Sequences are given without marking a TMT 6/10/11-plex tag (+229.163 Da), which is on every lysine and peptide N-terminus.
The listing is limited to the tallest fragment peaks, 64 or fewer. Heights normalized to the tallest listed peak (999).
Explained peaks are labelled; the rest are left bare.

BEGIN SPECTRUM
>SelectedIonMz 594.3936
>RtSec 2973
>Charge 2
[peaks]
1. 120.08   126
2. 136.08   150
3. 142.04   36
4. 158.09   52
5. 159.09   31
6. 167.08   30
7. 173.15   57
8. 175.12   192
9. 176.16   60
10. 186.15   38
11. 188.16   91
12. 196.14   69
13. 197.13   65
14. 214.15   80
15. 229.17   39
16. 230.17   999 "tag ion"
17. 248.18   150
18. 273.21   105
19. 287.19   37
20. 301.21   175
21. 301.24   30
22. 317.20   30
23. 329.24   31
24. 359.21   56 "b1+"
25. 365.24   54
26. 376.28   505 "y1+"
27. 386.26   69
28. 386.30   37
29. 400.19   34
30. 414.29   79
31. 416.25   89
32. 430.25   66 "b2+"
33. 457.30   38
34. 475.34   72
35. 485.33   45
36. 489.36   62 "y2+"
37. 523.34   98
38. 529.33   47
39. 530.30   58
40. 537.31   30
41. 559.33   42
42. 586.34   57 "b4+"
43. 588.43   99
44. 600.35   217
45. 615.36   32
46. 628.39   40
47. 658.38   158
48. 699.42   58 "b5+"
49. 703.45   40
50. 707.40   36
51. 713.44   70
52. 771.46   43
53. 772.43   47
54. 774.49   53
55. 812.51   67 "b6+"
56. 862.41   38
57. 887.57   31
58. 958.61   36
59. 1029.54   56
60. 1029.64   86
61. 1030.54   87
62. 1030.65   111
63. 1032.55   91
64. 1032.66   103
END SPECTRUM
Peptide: EAVGLLK, 0.90
Calculated monoisotopic mass: 1186.7691 Da
Error: +3.0 ppm
Cleavages seen: 5 of 6
Neutral mass: 1186.773 Da

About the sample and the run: Sample organism: Haliotis discus hannai. The protease used was trypsin. MS instrument: LTQ FT | fragmentation: HCD.